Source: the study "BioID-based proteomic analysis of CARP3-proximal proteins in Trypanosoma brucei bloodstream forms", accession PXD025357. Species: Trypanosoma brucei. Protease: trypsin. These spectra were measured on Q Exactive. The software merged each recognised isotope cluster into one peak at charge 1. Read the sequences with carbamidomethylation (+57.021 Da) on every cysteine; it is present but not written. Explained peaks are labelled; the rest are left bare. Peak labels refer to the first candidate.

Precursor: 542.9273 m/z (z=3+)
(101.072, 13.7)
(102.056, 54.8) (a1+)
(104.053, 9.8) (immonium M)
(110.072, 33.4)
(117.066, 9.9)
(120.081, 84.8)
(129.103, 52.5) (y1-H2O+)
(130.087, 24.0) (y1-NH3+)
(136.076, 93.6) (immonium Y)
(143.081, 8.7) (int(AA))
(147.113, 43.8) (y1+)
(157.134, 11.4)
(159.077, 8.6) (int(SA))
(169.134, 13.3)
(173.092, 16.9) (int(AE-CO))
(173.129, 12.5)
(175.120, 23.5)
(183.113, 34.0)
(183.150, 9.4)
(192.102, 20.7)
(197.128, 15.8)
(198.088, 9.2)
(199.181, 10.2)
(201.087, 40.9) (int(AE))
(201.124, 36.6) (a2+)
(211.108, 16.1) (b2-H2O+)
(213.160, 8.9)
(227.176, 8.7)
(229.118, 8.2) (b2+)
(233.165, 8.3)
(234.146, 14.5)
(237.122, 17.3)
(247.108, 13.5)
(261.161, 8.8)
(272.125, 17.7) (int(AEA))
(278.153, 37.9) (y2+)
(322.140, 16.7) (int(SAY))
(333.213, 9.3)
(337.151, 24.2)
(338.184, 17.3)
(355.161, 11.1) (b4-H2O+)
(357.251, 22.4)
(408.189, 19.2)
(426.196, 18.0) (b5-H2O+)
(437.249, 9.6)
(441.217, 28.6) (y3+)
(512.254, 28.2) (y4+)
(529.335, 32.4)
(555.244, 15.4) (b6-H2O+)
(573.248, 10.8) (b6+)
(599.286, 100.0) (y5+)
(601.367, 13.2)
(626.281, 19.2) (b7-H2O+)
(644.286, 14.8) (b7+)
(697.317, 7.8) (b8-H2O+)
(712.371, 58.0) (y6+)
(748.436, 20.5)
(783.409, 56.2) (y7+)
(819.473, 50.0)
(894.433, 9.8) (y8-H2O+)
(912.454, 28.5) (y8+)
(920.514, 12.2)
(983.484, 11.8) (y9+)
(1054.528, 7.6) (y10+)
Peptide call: EVGSAEAAEALSAYMK
Match confidence: confident
Formula: C69H111N17O26S
Backbone bonds with an ion: 11 of 15
Protein: Soluble N-ethylmaleimide sensitive factor (NSF) attachment protein, putative (TB927.1.3110, Q4GYR2)
Location: 205-220
Species: Trypanosoma brucei
Order not shown by the fragments: E1-V2, G3-E6